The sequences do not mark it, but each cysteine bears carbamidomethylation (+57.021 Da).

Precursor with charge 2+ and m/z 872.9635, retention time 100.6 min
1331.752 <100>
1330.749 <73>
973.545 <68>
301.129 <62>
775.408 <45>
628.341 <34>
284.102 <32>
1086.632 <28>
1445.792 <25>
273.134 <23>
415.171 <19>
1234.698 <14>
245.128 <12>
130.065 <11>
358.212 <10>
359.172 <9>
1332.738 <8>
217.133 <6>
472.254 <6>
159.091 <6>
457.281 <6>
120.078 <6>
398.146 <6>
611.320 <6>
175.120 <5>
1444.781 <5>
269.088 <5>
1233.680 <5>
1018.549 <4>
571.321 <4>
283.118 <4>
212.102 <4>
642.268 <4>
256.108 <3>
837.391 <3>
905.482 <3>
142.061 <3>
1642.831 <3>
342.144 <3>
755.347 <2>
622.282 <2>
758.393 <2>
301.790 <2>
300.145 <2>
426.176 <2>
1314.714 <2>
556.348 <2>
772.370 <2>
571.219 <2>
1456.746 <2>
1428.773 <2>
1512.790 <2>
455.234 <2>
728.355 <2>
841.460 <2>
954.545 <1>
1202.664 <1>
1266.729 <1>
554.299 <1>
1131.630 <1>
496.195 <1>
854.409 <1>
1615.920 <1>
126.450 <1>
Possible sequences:
1. NWNPFIVVFPLNER	firm
PTMs: none
Elemental formula: C84H121N21O20
Calculated mass: 1743.9097 Da
Mass error: +1.6 ppm
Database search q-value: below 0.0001
Protein: FAD-binding PCMH-type domain-containing protein (SMACR_07193, A0A8S8ZNW0)
Observed mass: 1743.912 Da
Annotation: 159.091 is Imm-W, 175.120 is y1+, 212.102 is NP internal, 217.133 is PF-CO internal, 245.128 is PF internal, 273.134 is a2+, 283.118 is b2-H2O+, 284.102 is b2-NH3+, 301.129 is b2+, 358.212 is PFI internal, 359.172 is NPF internal, 398.146 is b3-NH3+, 415.171 is b3+, 457.281 is PFIV internal, 472.254 is NPFI internal, 556.348 is PFIVV internal, 611.320 is y5-NH3+, 628.341 is y5+, 642.268 is b5-NH3+, 755.347 is b6-NH3+, 772.370 is b6+, 775.408 is y6+, 973.545 is y8+, 1086.632 is y9+, 1330.749 is y11+, 1331.752 is y11+ 13C, 1444.781 is y12+

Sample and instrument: Source species: Sordaria macrospora. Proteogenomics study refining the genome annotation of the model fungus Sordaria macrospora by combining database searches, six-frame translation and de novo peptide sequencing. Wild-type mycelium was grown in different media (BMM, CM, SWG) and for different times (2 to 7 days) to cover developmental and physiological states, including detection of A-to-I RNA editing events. Conditions of this sample: strain: R19027 (wild type); genotype: wild type; genome: PRJNA391581; material: mycelium; time: 7 days; medium: BMM liquid medium; method: trypsin digestion, pH 8. For digestion, trypsin was used.